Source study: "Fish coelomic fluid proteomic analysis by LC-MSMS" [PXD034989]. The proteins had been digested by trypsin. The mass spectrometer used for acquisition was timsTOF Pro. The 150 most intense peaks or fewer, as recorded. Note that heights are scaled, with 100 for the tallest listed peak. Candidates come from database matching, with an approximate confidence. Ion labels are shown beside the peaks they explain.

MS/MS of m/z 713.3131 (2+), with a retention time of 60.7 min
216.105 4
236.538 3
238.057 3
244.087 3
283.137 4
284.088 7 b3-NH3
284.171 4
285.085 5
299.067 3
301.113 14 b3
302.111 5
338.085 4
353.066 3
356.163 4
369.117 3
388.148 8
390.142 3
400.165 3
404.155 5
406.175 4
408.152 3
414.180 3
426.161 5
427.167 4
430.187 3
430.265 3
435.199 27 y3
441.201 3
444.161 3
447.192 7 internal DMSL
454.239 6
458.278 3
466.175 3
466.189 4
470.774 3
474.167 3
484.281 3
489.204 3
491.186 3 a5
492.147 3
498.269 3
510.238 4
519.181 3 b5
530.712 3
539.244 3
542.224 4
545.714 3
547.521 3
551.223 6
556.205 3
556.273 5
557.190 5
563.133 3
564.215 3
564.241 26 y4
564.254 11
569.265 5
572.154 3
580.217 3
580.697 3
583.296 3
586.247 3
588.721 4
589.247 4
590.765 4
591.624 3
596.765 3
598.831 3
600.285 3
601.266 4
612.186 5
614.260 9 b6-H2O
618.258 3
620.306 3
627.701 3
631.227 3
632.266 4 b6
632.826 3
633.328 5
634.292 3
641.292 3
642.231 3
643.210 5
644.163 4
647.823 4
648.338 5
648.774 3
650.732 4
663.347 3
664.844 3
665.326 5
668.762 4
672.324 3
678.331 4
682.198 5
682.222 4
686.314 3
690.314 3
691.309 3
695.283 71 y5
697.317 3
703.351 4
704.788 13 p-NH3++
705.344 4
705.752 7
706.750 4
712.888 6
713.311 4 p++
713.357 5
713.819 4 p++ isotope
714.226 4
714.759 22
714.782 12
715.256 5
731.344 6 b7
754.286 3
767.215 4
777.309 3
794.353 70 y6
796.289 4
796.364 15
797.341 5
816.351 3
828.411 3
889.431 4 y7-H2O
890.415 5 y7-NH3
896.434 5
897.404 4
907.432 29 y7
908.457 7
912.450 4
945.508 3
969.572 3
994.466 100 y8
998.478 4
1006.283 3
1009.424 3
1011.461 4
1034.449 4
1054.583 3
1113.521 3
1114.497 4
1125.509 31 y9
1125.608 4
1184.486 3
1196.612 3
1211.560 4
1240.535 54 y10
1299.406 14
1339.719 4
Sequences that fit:
- GQDMSLVMEEMR | secure, 99%
Molecular formula: C56H96N16O21S3; Monoisotopic mass: 1424.6098 Da; Precursor mass error: +1.3 ppm; Share of listed intensity explained: 48%; Backbone bonds with an ion: 8 of 11; Neutral mass: 1424.612 Da; Order not fixed by the main ion series: G1-Q2, E10-R12